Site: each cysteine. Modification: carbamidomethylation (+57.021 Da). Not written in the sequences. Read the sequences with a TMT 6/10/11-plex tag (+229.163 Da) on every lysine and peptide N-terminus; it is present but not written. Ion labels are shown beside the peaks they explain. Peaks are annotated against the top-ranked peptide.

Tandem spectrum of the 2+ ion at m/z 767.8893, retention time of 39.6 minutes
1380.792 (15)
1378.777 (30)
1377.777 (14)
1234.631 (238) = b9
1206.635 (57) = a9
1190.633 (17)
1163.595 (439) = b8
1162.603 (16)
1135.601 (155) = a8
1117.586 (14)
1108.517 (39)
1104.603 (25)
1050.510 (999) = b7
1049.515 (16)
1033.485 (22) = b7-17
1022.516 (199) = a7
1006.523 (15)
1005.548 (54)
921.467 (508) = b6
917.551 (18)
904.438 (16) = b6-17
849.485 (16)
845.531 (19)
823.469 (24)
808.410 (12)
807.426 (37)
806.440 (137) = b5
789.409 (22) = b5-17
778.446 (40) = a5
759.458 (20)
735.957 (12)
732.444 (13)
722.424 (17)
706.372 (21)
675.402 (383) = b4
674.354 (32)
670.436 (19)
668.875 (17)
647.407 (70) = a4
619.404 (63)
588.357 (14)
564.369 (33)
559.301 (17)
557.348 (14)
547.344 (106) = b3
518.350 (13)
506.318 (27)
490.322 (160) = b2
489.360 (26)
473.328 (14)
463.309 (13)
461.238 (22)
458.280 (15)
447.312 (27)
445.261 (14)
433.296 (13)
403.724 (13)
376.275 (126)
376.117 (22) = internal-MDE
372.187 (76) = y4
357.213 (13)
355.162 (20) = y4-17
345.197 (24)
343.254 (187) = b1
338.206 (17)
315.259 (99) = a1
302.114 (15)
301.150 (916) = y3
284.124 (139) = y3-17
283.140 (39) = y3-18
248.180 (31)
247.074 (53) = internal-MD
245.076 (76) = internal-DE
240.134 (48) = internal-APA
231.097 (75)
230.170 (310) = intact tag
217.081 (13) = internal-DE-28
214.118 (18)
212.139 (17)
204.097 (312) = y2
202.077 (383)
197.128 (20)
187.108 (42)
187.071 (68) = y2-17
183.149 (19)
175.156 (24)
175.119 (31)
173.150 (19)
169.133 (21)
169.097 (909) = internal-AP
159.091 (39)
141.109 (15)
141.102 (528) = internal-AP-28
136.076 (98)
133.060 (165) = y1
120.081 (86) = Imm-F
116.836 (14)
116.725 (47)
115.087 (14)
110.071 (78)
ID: IFGQMDELAPAN (99%)
Modifications: only the fixed ones
Formula: C65[13C]4H108N15[15N]O21S
Theoretical neutral mass: 1533.7700 Da
Error: -3.9 ppm
Intensity explained: 79%
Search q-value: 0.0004
Source protein: 3-hydroxybutyryl-CoA dehydrogenase (EU348_10325, A0A411DMF8)
Neutral mass: 1533.764 Da
Cleavage: one end was not made by the enzyme
Stretches of unproven order: none

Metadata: This one is from Chryseobacterium sp. P567. Sample conditions: strain: WX1; material: cells; time: 24 h; medium: doxycycline degradation medium. Enzyme: trypsin. Measured on Orbitrap Exploris 480 (HCD).